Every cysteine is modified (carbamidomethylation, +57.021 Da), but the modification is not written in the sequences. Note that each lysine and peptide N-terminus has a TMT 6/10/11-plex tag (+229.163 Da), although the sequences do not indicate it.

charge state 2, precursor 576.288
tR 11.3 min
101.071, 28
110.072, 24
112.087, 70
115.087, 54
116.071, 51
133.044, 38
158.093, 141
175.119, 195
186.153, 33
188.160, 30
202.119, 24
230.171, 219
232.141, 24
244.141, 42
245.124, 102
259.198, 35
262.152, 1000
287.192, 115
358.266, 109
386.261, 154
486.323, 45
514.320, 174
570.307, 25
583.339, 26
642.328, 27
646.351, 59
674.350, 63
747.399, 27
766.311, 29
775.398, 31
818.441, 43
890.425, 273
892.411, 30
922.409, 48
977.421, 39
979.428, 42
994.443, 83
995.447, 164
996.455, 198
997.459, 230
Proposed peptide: GVQCTDSR, 99%
Mods: only the fixed ones
Formula: C42[13C]4H79N14[15N]O17S
Theoretical neutral mass: 1150.5604 Da
Share of listed intensity explained: 71%
Cleavages seen: 7 of 7
Annotated peaks: y1 at 175.119, y2 at 262.152, y6 at 766.311, b1 at 287.192, b2 at 386.261, b3 at 514.320, b4 at 674.350, b5 at 775.398, b6 at 890.425, y1-NH3 at 158.093, y2-H2O at 244.141, y2-NH3 at 245.124, a1 at 259.198, a2 at 358.266, a3 at 486.323, a4 at 646.351, a5 at 747.399, imm Q at 101.071, imm R-NH3 at 112.087, imm C(cam) at 133.044, whole tag at 230.171

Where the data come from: Sample organism: Homo sapiens. The sample: run type: fraction series; material: synovial tissue; mixed groups: rheumatoid arthritis pools and osteoarthritis pools; extract: high pH reversed-phase peptide fraction. Proteolytic enzyme: trypsin. Fragmentation: HCD; instrument: Q Exactive.